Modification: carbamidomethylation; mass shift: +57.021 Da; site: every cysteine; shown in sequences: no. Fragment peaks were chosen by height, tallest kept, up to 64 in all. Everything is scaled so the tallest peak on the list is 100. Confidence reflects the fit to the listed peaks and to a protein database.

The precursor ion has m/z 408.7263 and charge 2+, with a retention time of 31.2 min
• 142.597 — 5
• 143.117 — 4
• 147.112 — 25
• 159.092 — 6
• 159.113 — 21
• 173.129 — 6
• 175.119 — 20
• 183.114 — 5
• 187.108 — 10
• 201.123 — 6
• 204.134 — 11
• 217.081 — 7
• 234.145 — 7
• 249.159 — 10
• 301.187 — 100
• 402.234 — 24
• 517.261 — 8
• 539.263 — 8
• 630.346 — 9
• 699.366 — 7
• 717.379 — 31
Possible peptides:
1. VSLDTPGK 0.99
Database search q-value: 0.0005
Protein match: Glyoxalase domain-containing protein 4 (GLOD4, Q9HC38)
Position in protein: 245-252
Observed mass: 815.438 Da
Termini: one end was not made by the enzyme
What each peak is:
147.112,y1+
159.113,a2+
173.129,internal SL-CO
183.114,internal SL-H2O
187.108,b2+
201.123,internal SL
204.134,y2+
217.081,internal DT
301.187,y3+
402.234,y4+
517.261,y5+
630.346,y6+
699.366,y7-H2O+
717.379,y7+

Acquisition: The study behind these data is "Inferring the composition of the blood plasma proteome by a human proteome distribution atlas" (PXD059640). Organism: Homo sapiens. Proteins were subjected to digestion with trypsin. The measurements used Q Exactive as the mass spectrometer and HCD for fragmentation.